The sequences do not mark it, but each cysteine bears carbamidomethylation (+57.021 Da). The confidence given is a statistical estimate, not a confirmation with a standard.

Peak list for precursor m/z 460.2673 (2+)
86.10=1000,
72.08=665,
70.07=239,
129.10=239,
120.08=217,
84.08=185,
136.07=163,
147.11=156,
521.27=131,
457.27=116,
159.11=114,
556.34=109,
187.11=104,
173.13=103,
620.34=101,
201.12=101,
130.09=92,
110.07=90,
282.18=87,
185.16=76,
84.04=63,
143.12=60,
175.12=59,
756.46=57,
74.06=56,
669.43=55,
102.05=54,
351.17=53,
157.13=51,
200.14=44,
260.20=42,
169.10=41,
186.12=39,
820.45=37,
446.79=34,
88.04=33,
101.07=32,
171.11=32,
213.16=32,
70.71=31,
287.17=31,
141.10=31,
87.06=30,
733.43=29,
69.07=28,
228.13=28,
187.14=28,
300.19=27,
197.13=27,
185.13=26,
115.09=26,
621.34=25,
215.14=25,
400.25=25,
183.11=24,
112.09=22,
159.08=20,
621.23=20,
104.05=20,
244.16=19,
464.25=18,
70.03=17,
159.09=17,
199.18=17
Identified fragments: 147.11 (y1 +K), 351.17 (y3 +GM(+15.99)), 464.25 (y4 +I), 521.27 (y5 +G), 620.34 (y6 +V), 733.43 (y7 +I), 820.45 (y8 +S), 187.11 (b2 +VS), 300.19 (b3 +I), 129.10 (y1-18), 130.09 (y1-17), 287.17 (y3-64), 400.25 (y4-64), 457.27 (y5-64), 556.34 (y6-64), 669.43 (y7-64), 756.46 (y8-64), 169.10 (b2-18), 282.18 (b3-18), 159.11 (a2), 143.12 (int(GI-28)), 171.11 (int(GI)), 173.13 (int(SI-28)), 183.11 (int(SI-18)), 185.16 (int(IV-28)), 201.12 (int(SI)), 213.16 (int(IV)), 228.13 (int(GIG)), 72.08 (immonium V), 84.08 (immonium K-17), 86.10 (immonium L/I), 104.05 (immonium M)
Ranking:
1) VSIVGIGM(+15.99)K (low)
2) VSIVGLGM(+15.99)K (low)
These differ only by I and L, which have the same mass.
Observed mass: 918.520 Da

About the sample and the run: Sample conditions: organism: Homo sapiens; material: dental calculus (archaeological). Proteolysis was carried out with trypsin. Note that the data were acquired on Q Exactive Plus with HCD fragmentation.